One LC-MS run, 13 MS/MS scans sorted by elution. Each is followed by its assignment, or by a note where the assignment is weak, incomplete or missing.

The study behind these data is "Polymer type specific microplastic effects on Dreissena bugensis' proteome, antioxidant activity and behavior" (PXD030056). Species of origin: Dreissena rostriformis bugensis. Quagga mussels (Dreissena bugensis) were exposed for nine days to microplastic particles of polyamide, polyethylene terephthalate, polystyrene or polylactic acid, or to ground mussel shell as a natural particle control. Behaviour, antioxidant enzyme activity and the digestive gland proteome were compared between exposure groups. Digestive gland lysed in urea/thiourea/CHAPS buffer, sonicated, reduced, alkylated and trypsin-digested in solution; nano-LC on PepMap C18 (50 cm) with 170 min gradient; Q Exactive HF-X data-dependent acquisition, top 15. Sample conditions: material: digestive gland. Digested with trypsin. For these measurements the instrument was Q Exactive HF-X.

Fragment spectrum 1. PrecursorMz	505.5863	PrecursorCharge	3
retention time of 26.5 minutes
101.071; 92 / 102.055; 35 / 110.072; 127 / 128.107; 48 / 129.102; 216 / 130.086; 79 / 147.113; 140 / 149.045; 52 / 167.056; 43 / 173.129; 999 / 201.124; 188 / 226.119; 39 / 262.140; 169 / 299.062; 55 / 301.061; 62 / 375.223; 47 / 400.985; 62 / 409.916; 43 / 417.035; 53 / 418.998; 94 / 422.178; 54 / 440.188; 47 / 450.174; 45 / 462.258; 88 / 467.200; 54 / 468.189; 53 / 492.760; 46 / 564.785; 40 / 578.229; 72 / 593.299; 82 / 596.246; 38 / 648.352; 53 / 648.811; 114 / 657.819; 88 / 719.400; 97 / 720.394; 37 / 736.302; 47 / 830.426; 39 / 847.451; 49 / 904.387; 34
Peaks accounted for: nothing assigned
Putative IDs: no reliable match

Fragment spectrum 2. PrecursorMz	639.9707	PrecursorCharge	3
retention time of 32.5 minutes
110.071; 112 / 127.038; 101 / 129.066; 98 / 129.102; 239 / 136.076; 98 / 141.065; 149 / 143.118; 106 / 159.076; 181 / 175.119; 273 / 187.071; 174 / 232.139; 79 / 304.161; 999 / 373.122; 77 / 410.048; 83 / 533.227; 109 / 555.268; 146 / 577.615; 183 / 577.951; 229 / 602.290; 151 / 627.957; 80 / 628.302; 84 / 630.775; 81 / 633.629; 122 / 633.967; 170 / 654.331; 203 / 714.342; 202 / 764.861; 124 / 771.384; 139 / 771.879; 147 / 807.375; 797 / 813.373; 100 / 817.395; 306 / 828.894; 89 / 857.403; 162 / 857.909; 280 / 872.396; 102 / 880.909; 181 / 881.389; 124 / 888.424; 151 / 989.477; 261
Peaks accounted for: nothing assigned
Putative IDs: no confident match

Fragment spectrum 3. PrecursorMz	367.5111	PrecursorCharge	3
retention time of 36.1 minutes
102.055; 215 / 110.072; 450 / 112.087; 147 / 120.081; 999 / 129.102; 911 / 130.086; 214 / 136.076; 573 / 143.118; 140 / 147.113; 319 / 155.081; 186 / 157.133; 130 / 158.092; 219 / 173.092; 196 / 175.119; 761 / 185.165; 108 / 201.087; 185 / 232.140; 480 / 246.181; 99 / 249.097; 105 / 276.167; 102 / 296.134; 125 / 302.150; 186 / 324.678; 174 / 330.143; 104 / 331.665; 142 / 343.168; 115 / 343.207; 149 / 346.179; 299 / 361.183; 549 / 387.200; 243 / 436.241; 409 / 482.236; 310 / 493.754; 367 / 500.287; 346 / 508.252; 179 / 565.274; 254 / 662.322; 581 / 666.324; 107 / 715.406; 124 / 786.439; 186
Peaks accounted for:
102.055	Imm-E
112.087	Imm-R-17
120.081	Imm-F
136.076	Imm-Y
155.081	internal PG
158.092	y1-17
175.119	y1
232.140	y2
302.150	internal PGF
331.665	y6^2
343.168	y3-18
346.179	precursor-64^3
361.183	y3
387.200	y7-17^2
508.252	y4
565.274	y5
662.322	y6
Putative IDs:
- M(ox)YKPGFEGR | 98%
Residues whose order the peaks leave open: M1-K3

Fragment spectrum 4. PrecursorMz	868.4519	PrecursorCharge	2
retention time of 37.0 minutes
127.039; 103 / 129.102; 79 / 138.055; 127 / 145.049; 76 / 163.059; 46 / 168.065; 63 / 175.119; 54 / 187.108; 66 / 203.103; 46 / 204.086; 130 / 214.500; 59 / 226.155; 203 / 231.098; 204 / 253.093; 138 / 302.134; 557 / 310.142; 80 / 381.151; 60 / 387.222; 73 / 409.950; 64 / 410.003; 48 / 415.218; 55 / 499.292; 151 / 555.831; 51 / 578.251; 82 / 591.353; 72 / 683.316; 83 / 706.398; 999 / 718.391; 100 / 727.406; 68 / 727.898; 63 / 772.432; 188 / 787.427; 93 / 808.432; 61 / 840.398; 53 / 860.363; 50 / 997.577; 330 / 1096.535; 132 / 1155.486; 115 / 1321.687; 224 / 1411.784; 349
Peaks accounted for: nothing assigned
Putative IDs: no reliable match

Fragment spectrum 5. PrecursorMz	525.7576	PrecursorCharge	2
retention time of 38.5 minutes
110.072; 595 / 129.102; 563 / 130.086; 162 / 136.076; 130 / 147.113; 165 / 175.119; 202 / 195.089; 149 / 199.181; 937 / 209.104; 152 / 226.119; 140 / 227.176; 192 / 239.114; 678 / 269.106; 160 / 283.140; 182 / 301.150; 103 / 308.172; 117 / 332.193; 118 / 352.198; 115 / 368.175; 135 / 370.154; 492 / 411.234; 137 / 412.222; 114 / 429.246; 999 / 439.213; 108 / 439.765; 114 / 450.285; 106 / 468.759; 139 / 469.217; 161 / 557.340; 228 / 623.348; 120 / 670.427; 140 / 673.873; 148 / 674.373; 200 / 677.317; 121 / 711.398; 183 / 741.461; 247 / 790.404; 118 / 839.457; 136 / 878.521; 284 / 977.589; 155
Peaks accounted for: nothing assigned
Putative IDs: unassigned

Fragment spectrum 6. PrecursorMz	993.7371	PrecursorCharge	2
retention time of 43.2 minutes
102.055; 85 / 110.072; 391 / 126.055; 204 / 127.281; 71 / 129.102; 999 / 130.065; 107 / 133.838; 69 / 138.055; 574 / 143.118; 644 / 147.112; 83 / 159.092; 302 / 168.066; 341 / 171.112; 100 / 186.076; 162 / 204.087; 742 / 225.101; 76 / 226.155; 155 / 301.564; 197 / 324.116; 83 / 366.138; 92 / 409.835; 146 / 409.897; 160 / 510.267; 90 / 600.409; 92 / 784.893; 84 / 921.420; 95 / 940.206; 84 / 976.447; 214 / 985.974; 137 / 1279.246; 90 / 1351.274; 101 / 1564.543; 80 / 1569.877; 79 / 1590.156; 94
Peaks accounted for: nothing assigned
Putative IDs: not identified

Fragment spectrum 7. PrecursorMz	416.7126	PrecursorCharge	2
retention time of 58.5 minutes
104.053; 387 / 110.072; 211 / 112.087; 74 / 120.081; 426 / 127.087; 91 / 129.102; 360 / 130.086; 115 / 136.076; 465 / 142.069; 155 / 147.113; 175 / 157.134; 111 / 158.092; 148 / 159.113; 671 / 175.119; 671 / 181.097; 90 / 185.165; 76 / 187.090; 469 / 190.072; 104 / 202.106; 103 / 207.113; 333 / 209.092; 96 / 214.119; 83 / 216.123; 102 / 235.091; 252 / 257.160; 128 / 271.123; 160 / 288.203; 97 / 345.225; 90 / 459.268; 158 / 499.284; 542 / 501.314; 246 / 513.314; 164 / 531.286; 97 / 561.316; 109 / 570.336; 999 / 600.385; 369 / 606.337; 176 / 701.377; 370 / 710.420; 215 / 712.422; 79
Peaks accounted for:
104.053	Imm-M
112.087	Imm-R-17
158.092	y1-17
175.119	y1
235.091	a2
257.160	y5^2
288.203	y2
345.225	y3
513.314	y5
570.336	y6
701.377	y7
Putative IDs:
- MMGPAGLR | 95%
Residues whose order the peaks leave open: P4-A5

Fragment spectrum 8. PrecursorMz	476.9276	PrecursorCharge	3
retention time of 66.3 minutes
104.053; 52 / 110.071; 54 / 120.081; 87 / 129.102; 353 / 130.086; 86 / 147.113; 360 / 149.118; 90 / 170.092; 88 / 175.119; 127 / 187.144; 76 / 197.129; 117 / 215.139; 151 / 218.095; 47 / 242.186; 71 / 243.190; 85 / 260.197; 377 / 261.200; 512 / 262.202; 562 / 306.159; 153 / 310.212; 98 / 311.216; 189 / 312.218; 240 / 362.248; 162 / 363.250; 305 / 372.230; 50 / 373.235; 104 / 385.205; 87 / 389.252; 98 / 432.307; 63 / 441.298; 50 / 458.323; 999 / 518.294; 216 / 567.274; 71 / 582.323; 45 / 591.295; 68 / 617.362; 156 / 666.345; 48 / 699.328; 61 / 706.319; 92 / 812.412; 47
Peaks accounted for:
175.119	y1
389.252	y3
518.294	y4
617.362	y5
699.328	b7
812.412	b8
Putative IDs:
- TEKPADGLVETLR | 90%
Residues whose order the peaks leave open: T1-G7, T11-L12

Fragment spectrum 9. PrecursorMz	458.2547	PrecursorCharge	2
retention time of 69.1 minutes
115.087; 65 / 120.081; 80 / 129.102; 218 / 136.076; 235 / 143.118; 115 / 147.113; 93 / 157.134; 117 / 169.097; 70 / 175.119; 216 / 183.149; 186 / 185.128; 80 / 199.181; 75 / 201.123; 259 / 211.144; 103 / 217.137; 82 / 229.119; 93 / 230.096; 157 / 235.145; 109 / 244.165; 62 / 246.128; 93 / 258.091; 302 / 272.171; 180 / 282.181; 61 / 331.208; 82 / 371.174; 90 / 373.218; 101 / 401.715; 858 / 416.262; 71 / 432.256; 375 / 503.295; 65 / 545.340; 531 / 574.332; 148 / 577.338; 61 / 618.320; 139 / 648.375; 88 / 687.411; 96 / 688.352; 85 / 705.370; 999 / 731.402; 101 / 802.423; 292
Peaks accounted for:
175.119	y1
183.149	a2
211.144	b2
230.096	internal PC(cam)-28
258.091	internal PC(cam)
331.208	y3
371.174	b3
401.715	y7^2
432.256	y4
545.340	y5
705.370	y6
802.423	y7
Putative IDs:
- LPC(cam)ITGVR | 90%
Residues whose order the peaks leave open: G6-V7

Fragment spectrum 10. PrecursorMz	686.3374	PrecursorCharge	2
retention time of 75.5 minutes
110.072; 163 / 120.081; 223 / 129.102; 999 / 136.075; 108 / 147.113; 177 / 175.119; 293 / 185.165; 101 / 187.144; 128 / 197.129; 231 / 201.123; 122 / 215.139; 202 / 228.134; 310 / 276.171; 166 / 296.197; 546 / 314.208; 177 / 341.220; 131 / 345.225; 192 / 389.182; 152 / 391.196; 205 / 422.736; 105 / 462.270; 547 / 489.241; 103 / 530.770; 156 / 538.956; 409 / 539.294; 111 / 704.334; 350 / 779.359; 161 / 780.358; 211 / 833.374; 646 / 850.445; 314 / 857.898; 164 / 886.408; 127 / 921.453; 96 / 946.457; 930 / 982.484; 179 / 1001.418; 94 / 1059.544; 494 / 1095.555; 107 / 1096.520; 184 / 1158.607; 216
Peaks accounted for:
120.081	Imm-F
129.102	y1-18
136.075	Imm-Y
147.113	y1
201.123	y2-17
276.171	b2
391.196	b3
462.270	y4
850.445	y7
1096.520	y9
Putative IDs:
- FKDMPYQPFAK | 70%

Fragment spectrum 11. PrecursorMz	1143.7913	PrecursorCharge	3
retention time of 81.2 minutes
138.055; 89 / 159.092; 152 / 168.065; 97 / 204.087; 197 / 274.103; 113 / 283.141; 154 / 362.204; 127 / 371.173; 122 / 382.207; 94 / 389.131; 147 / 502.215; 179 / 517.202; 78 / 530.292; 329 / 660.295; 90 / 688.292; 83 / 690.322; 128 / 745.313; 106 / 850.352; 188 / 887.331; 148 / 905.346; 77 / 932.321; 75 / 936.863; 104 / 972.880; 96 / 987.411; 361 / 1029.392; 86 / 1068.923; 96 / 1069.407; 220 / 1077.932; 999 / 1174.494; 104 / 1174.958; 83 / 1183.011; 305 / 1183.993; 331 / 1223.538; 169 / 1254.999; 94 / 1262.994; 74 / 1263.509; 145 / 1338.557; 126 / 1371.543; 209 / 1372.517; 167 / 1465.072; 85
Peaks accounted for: nothing assigned
Putative IDs: no reliable match

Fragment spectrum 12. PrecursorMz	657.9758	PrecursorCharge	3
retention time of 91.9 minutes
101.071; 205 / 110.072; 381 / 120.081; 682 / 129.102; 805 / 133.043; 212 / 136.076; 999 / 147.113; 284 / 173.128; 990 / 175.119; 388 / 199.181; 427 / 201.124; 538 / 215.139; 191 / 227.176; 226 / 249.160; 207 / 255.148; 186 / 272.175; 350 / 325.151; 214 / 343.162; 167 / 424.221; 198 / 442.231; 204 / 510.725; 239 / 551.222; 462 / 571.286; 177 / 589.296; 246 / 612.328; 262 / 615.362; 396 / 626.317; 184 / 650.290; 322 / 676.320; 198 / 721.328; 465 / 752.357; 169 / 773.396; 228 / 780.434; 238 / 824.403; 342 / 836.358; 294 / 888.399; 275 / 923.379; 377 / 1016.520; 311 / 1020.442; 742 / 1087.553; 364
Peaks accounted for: nothing assigned
Putative IDs: no reliable match

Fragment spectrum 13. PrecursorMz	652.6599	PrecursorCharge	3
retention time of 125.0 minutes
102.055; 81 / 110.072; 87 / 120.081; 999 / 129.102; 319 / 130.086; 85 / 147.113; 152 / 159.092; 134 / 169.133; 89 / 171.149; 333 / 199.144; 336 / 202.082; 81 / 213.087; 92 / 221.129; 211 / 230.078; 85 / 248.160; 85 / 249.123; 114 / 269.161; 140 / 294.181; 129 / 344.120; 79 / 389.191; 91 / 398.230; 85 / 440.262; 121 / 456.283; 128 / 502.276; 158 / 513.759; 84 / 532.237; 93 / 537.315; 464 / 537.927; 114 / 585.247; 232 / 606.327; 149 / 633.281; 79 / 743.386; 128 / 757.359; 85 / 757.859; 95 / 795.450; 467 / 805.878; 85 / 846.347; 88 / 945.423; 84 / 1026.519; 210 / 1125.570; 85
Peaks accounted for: nothing assigned
Putative IDs: no peptide assigned